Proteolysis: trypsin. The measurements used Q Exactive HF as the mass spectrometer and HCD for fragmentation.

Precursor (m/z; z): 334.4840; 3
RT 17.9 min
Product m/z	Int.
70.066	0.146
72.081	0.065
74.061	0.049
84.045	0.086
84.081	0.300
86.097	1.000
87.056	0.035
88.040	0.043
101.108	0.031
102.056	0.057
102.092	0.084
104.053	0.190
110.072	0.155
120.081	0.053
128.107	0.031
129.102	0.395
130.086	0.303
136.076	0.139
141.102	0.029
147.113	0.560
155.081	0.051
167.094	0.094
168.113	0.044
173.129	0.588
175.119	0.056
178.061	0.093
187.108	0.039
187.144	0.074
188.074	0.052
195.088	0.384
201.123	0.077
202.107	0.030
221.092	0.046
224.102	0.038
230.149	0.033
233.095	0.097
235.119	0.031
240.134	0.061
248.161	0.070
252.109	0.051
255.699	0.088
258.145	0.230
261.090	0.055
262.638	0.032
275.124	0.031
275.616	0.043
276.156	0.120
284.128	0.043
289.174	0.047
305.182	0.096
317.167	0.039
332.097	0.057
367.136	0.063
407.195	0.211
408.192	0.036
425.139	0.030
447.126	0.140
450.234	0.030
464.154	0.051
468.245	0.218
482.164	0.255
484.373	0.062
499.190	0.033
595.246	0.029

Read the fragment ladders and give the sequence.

The precursor's neutral mass is 1000.430 Da, given m/z 334.4840 and charge 3+.

Stepping through the y ions from the C-terminus, beginning from water plus a proton (19.018):
y1 147.113: +128.095 = K
y2 276.156: +129.043 = E
y3 407.195: +131.039 = M
Step from the final y ion to the whole peptide (MH+): 594.24 = a stretch of undetermined residues

b ladder (N-terminus first), start = proton (1.007):
b2 195.088: +194.081 = a gap that may be G + H (this step gives no order)
b3 252.109: +57.021 = G
b4 367.136: +115.027 = D
b5 482.164: +115.028 = D
b6 595.246: +113.082 = L/I
Subtract the last b ion from the whole peptide (MH+, less water): 388.18 = a stretch of undetermined residues

Combined: {194.081}GDDLMEK. These steps give only the mass of each gap. L = Leu or Ile.

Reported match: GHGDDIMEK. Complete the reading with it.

194.081: GH, 194.080 by calculation
The whole peptide comes to 1000.428 Da, against 1000.430 measured.

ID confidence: 0.99
What each peak is: y1++ = 74.061; E-H2O immonium = 84.045; K-NH3 immonium = 84.081; L/I immonium = 86.097; D immonium = 88.040; K immonium = 101.108; E immonium = 102.056; M immonium = 104.053; H immonium = 110.072; y1-H2O = 129.102; y1-NH3 = 130.086; y1 = 147.113; a2 = 167.094; b2 = 195.088; internal ME-CO = 233.095; b3 = 252.109; y2-H2O = 258.145; internal ME = 261.090; y2 = 276.156; b4 = 367.136; y3 = 407.195; internal HGDD = 425.139; b5-H2O = 464.154; b5 = 482.164; b6 = 595.246